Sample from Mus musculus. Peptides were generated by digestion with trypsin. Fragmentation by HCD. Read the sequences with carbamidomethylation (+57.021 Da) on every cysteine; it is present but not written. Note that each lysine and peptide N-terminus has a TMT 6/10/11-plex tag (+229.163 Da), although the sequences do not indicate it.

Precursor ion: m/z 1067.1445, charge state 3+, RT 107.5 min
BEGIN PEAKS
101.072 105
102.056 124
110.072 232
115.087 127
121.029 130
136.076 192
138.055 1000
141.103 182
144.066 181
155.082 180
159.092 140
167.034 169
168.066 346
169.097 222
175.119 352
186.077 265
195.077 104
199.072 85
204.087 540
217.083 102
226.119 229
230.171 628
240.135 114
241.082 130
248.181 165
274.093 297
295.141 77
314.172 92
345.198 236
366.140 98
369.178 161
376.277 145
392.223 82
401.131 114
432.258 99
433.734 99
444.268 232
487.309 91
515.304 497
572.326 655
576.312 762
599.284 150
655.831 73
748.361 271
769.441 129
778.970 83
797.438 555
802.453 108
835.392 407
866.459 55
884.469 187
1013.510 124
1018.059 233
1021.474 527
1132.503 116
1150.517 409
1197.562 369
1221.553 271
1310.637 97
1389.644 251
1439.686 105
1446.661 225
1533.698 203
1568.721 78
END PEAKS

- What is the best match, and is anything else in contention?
  DVAGPQSES[Phospho]DLEESGPAAEWSGDGSGSLR - 98%

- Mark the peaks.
  175.119 -> y1 | 432.258 -> y4 | 576.312 -> y6 | 748.361 -> y8 | 835.392 -> y9 | 1021.474 -> y10 | 1150.517 -> y11 | 1221.553 -> y12 | 1389.644 -> y14 | 1446.661 -> y15 | 1533.698 -> y16 | 345.198 -> b1 | 444.268 -> b2 | 515.304 -> b3 | 572.326 -> b4 | 797.438 -> b6 | 884.469 -> b7 | 1013.510 -> b8 | 1132.503 -> y11-18 | 866.459 -> b7-18 | 1197.562 -> b10-98 | 1310.637 -> b11-98 | 1439.686 -> b12-98 | 1568.721 -> b13-98 | 487.309 -> a3 | 769.441 -> a6 | 141.103 -> internal-PA-28 | 155.082 -> internal-GP | 169.097 -> internal-PA | 199.072 -> internal-SE-18 | 217.083 -> internal-SE | 226.119 -> internal-PQ | 240.135 -> internal-PAA | 369.178 -> internal-PAAE | 101.072 -> Imm-Q | 102.056 -> Imm-E | 159.092 -> Imm-W | 230.171 -> cleaved tag

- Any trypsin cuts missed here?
  Missed cleavages: none.